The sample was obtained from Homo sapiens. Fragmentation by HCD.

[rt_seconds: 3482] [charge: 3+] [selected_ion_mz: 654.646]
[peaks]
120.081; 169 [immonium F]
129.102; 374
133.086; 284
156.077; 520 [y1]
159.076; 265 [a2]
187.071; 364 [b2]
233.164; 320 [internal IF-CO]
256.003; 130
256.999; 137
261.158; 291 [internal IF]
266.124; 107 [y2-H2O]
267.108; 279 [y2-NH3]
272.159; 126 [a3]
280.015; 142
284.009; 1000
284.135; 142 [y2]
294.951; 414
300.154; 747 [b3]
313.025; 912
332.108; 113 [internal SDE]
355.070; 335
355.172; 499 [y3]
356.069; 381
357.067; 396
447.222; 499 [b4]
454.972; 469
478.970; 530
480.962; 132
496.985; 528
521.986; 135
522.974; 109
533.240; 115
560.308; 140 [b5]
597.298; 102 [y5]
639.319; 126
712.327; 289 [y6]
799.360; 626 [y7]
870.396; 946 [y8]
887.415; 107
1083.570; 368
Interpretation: DAIFIMTSNVASDEIAQH
Conf.: confident
Modifications: none | Calculated mass: 1960.9200 Da | Source protein: Mitochondrial disaggregase (CLPB, Q9H078) | Location: 488-505 | Organism: Homo sapiens | Observed mass: 1960.916 Da